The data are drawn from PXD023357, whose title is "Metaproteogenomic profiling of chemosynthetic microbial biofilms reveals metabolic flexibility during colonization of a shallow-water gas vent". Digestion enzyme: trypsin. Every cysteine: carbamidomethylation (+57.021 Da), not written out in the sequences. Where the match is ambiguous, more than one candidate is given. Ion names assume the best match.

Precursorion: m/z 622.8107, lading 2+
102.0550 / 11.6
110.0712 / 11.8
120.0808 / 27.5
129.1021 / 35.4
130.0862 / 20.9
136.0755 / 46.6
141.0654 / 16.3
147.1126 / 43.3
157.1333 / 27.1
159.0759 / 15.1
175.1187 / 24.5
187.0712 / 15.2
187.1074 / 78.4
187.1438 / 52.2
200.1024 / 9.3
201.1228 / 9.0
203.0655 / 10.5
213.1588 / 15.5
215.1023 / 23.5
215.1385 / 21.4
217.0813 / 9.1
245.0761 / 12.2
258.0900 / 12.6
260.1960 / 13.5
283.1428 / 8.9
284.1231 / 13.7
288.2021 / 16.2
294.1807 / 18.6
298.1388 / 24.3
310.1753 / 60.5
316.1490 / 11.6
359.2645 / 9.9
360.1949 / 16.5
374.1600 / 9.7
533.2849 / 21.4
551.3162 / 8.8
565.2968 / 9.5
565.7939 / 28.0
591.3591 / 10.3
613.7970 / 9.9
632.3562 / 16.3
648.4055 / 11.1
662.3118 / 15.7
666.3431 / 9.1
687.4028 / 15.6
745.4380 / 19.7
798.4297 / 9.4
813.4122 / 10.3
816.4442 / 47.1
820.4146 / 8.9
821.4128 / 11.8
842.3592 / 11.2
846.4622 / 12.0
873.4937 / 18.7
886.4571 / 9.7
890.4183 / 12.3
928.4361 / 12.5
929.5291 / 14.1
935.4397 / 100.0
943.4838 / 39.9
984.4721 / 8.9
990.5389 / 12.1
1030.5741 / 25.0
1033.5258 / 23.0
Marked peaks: [(129.10, "y1-18"), (130.09, "y1-17"), (136.08, "imm(Y)"), (147.11, "y1"), (203.07, "b2"), (284.12, "b3-18"), (310.18, "y2"), (565.30, "y11(2+)"), (613.80, "prec-18(2+)"), (798.43, "b9"), (886.46, "y8"), (935.44, "b10"), (943.48, "y9")]
First choice: DSVGAVVLGDYK with a sodium ion in place of a proton (+21.982 Da); the site is not settled [90%]